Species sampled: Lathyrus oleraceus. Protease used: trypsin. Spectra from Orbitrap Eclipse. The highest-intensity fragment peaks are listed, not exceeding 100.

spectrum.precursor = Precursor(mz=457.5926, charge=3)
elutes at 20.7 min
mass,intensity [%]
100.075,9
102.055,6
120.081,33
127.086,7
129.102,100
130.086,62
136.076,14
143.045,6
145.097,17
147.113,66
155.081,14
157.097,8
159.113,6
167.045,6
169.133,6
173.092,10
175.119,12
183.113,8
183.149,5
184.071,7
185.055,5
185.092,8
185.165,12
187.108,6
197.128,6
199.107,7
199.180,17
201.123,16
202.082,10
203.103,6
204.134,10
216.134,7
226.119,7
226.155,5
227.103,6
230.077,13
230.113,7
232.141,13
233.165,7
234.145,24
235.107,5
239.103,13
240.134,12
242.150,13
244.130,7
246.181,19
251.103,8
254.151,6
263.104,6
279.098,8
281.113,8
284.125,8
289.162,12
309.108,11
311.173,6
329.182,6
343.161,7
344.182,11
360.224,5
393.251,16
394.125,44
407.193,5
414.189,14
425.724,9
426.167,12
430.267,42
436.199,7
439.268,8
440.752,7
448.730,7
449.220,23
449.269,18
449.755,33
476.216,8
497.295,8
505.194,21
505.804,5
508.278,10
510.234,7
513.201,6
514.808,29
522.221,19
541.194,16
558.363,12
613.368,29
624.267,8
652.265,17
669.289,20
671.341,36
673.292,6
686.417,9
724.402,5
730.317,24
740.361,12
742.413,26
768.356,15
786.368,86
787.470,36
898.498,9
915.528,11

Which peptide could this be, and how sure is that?
1. NDLIQTQKPVSK (prob. 0.99)

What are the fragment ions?
- y1+, 147.113
- y2+, 234.145
- y4+, 430.267
- y5+, 558.363
- y6+, 686.417
- y7+, 787.470
- y8+, 915.528
- y9++, 514.808
- b2+, 230.077
- b3+, 343.161
- y1-H2O+, 129.102
- y1-NH3+, 130.086
- y2-H2O+, 216.134
- y8-NH3+, 898.498
- y8-NH3++, 449.755
- y9-H2O++, 505.804
- a2+, 202.082
Probable second peptide in the scan: KDYDFVK/2 at m/z 457.73, with b2+ 244.130, y2+ 246.181, y3+ 393.251, b3+ 407.193, y4+ 508.278, b4+ 522.221, b5+ 669.289, y5+ 671.341, b6+ 768.356, y6+ 786.368